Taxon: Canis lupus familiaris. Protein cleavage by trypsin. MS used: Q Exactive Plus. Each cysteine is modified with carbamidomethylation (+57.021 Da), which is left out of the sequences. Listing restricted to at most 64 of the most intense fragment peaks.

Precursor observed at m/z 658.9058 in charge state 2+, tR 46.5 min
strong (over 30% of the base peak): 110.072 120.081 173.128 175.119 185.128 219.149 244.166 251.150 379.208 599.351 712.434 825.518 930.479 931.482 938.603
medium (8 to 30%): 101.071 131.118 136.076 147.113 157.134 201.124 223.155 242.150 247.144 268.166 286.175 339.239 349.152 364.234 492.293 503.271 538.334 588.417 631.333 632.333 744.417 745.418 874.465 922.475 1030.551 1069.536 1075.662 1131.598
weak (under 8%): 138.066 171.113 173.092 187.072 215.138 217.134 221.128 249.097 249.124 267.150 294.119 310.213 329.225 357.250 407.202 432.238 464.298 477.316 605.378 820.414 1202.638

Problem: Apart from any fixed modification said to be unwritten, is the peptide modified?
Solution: None to report.

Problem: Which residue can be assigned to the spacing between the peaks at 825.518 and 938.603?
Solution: Delta = 113.085; match: leucine or isoleucine (L/I) (residue mass 113.084).

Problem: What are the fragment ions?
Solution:
175.119	y1
599.351	y5
712.434	y6
825.518	y7
938.603	y8
1075.662	y9
538.334	y9++
242.150	b2
379.208	b3
492.293	b4
605.378	b5
464.298	a4
310.213	int(LPV)
364.234	int(HLI)
477.316	int(HLIL)
101.071	imm. Q
110.072	imm. H

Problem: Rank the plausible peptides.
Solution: {"LQHLILPVLDR": 0.99}

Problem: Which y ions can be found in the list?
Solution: y1, y5, y6, y7, y8 and y9.

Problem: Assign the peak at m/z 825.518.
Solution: m/z 825.518: y7, the last 7 residues (ILPVLDR), charge 1+.

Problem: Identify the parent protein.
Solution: Complement factor D (CFD, A0A8C0S7R6), residues 328 to 338 (not unique: other genes encoding it, 1).